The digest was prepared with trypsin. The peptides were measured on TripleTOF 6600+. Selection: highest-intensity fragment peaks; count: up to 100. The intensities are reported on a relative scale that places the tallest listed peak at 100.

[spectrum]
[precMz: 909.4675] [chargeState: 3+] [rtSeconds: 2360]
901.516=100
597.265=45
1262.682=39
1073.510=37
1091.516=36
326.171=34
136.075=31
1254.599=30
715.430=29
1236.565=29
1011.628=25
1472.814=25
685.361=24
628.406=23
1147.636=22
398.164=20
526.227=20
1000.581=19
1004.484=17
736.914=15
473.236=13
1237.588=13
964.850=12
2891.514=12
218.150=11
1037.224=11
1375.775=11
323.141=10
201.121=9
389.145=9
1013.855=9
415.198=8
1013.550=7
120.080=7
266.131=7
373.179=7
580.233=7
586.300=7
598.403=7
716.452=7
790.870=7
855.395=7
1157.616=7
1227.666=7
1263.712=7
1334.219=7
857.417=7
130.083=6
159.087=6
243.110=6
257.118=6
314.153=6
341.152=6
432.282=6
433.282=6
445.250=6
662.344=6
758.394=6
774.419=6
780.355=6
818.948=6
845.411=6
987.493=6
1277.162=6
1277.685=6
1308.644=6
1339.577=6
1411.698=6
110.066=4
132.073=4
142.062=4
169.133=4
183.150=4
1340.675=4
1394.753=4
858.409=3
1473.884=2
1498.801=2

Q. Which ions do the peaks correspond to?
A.
  218.150 y2 +AK
  432.282 y4 +TI
  628.406 y6 +PV
  715.430 y7 +S
  901.516 y8 +W
  1000.581 y9 +V
  1262.682 y11 +DF
  1375.775 y12 +L
  1472.814 y13 +P
  736.914 y13^2+
  586.300 b5
  685.361 b6 +V
  857.417 b8 +DG
  1004.484 b9 +F
  1091.516 b10 +S
  201.121 y2-17
  142.062 b2-18^2+
  1073.510 b10-18
  1236.565 b11-18
  326.171 internal-PLD
  758.394 internal-PLDFVW
  120.080 imm(F)
  136.075 imm(Y)

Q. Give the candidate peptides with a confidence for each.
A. YHTLAVDGFSYPLDFVWSPVTIAK 0.99

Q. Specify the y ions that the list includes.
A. y2, y4, y6, y7, y8, y9, y11, y12 and y13.

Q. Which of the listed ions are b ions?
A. b5, b6, b8, b9 and b10.